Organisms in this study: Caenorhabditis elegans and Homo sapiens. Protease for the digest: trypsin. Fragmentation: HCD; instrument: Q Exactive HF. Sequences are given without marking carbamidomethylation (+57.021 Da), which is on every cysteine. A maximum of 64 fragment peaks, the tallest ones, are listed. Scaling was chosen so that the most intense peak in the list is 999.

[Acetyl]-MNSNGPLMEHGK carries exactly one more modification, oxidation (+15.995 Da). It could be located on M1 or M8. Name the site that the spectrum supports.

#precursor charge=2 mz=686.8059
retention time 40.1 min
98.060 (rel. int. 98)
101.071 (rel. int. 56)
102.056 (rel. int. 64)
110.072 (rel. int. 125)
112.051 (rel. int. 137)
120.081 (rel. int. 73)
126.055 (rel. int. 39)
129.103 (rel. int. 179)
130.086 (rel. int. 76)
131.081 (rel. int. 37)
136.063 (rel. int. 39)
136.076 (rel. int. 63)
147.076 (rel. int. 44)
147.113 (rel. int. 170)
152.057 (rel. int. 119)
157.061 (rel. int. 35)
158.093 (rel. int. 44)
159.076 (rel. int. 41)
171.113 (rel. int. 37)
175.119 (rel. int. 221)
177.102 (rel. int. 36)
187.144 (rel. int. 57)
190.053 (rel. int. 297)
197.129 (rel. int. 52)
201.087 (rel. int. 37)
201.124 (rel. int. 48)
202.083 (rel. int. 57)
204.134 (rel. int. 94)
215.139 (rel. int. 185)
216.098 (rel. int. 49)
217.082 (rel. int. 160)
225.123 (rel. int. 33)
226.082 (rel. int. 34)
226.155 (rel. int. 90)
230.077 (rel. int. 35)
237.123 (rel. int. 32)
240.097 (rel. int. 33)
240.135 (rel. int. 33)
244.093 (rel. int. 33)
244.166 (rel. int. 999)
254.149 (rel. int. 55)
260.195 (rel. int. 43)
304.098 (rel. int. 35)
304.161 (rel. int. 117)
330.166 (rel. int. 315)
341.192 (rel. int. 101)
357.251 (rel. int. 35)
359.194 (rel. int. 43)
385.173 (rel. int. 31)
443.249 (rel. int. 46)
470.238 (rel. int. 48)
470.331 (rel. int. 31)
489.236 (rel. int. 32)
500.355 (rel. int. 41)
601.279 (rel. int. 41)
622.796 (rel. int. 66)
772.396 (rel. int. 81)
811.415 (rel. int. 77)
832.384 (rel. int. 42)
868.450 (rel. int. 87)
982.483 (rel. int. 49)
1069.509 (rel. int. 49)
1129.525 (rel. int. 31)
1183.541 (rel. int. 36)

Site assignment: M1 ([Acetyl]-M[Oxidation]NSNGPLMEHGK). The evidence from b1 at 190.053, y7 at 811.415 and y8 at 868.450 fits M1 and not M8.

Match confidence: 0.99
Annotation: {"102.056": "immonium E", "110.072": "immonium H", "129.103": "y1-H2O", "130.086": "y1-NH3", "147.113": "y1", "190.053": "b1", "204.134": "y2", "240.097": "b2-CH4SO", "304.098": "b2", "341.192": "y3", "470.238": "y4", "601.279": "y5", "811.415": "y7", "868.450": "y8", "982.483": "y9", "1069.509": "y10", "1183.541": "y11"}